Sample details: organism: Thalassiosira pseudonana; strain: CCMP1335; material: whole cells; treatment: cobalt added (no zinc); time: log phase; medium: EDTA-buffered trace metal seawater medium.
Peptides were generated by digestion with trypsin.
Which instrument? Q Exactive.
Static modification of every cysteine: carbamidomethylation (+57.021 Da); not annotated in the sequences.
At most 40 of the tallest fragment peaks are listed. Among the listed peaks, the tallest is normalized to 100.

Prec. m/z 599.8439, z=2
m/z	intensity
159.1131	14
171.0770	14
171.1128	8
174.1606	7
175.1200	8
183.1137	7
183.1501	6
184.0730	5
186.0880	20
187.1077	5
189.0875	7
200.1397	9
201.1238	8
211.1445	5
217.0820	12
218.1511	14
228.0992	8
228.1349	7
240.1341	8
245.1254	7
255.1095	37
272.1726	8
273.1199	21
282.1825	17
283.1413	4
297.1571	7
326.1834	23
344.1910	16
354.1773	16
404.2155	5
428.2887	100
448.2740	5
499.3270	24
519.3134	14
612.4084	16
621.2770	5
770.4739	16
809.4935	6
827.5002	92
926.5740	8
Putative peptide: AGGSVGGTLAPLAK
Certainty: 99%
Mods: none; Chemical formula: C52H91N15O17; Calculated monoisotopic mass: 1197.6717 Da; Precursor mass error: +1.3 ppm; Bonds covered: 8 of 13; Source protein: Rab-like rab-type small G protein (THAPSDRAFT_3582, B8BY70); Observed mass: 1197.673 Da; Order taken from the database: A1-G3, G7-T8, P11-L12, A13-K14
Annotation:
  218.1511 y2+
  428.2887 y4+
  499.3270 y5+
  612.4084 y6+
  770.4739 y8+
  827.5002 y9+
  926.5740 y10+
  186.0880 b3+
  273.1199 b4+
  200.1397 y2-H2O+
  201.1238 y2-NH3+
  809.4935 y9-H2O+
  255.1095 b4-H2O+
  354.1773 b5-H2O+
  245.1254 a4+
  159.1131 internal SV-CO
  183.1501 internal PL-CO
  187.1077 internal SV
  211.1445 internal PL
  282.1825 internal LAP